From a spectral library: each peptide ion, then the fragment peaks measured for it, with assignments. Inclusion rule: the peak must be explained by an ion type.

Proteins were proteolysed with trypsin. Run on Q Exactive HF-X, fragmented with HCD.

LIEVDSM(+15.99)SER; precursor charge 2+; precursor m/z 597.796
(175.12 37) [y1] (199.18 100) [a2] (227.18 36) [b2] (304.17 5) [y2] (356.22 15) [b3]
(391.20 5) [y3] (561.27 7) [y5-64] (625.27 17) [y5] (676.30 12) [y6-64] (740.30 25) [y6]
(775.37 11) [y7-64] (839.37 24) [y7] (904.41 38) [y8-64] (950.40 6) [y8-18] (968.41 58) [y8]
Match probability: 0.99

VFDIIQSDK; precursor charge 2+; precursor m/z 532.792
(120.08 100) [immonium F] (129.10 20) [y1-18] (130.09 8) [y1-17] (147.11 28) [y1] (199.18 8) [internal II-28]
(201.13 11) [internal DI-28] (219.15 99) [a2] (227.18 4) [internal II] (229.12 8) [internal DI] (235.11 15) [internal FD-28]
(242.15 7) [internal IQ] (247.15 27) [b2] (262.14 6) [y2] (263.11 10) [internal FD] (331.13 4) [internal QSD]
(342.20 6) [internal DII] (349.18 22) [y3] (362.18 23) [b3] (376.19 5) [internal FDI] (459.23 8) [y4-18]
(460.21 12) [y4-17] (477.24 23) [y4] (590.32 36) [y5] (703.41 23) [y6] (801.41 4) [y7-17]
(818.44 98) [y7] (965.51 33) [y8]
Match probability: 0.99

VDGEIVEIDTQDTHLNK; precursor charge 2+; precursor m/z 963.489
(129.10 7) [y1-18] (147.11 8) [y1] (185.17 8) [internal IV-28] (187.07 16) [internal GE] (213.16 9) [internal IV]
(215.11 13) [b2] (229.12 8) [internal VE] (243.14 7) [internal EI] (261.16 26) [y2] (272.13 18) [b3]
(300.16 33) [internal GEI] (302.10 46) [internal DGE] (342.21 12) [internal EIV] (373.18 18) [a4] (374.24 15) [y3]
(383.16 19) [b4-18] (399.23 13) [internal GEIV] (401.17 99) [b4] (415.19 66) [internal DGEI] (486.26 29) [a5]
(496.25 23) [b5-18] (511.30 21) [y4] (514.26 77) [b5] (585.33 10) [a6] (595.32 6) [y5-17]
(612.35 27) [y5] (613.33 25) [b6] (706.86 15) [y12(2+)] (727.38 14) [y6] (742.37 24) [b7]
(763.41 11) [y13(2+)] (855.45 21) [b8] (954.48 8) [precursor-18(2+)] (956.49 36) [y8] (1053.50 13) [y9-18]
(1184.61 67) [y10] (1295.64 15) [y11-18] (1313.65 100) [y11] (1394.70 6) [y12-18] (1412.72 93) [y12]
(1525.81 17) [y13]
Match probability: 0.99